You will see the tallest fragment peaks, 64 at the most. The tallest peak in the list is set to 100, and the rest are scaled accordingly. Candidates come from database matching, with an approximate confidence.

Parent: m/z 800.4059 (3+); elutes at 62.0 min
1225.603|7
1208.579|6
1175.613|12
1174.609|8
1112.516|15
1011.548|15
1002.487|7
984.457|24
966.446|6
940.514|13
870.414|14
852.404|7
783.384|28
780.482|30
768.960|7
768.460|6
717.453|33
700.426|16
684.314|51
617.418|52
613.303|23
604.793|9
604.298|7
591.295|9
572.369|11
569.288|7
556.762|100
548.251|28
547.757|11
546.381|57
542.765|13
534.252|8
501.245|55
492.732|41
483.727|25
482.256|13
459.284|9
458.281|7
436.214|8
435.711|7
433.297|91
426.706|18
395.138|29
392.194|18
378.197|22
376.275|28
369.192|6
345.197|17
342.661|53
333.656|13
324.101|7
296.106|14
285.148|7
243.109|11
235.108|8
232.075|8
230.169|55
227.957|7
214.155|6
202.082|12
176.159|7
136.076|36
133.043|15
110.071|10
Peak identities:
y1 376.275
y2 433.297
y3 546.381
y4 617.418
y5 780.482
y6 940.514
y7 1011.548
y8 1174.609
b1 345.197
b2 482.256
b3 569.288
b3++ 285.148
b4 684.314
b4++ 342.661
b5 783.384
b5++ 392.194
b6 870.414
b6++ 435.711
b7 984.457
b7++ 492.732
b8 1112.516
b8++ 556.762
b9 1225.603
b9++ 613.303
b4-H2O++ 333.656
b6-H2O 852.404
b6-H2O++ 426.706
b7-H2O 966.446
b7-H2O++ 483.727
b8-H2O++ 547.757
b8-NH3++ 548.251
b9-NH3 1208.579
b9-H2O++ 604.298
b9-NH3++ 604.793
internal SN 202.082
internal AC[+57.0215] 232.075
internal YA 235.108
internal NQ 243.109
internal C[+57.0215]Y-CO 296.106
internal C[+57.0215]Y 324.101
internal YAC[+57.0215] 395.138
immonium H 110.071
immonium C(cam) 133.043
immonium Y 136.076
whole tag 230.169
b6++ isotope 436.214
y8 isotope 1175.613
Assignment: [+229.1629]-DHSDVSNQLYAC[+57.0215]YAIGK[+229.1629]
Confidence: firm
Monoisotopic mass: 2398.1993 Da
Mass error: -1.4 ppm
Cleavages seen: 16 of 16
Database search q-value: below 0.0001
From protein: V-type proton ATPase subunit B (Vha55, P31409)
Precursor neutral mass: 2398.196 Da

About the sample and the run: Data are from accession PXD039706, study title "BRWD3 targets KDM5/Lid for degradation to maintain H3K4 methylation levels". The biological material was derived from Drosophila melanogaster. The study asks how the Cul4-DDB1 substrate receptor BRWD3 controls H3K4 methylation in Drosophila. Anti-HA immunoprecipitates from embryos expressing BRWD3-HA and from Oregon-R control embryos (three biological replicates each) were TMT-labelled, pooled and analysed together to find BRWD3 interactors. Proteolytic enzyme: trypsin. Fragment spectra were generated by HCD and measured on Orbitrap Fusion.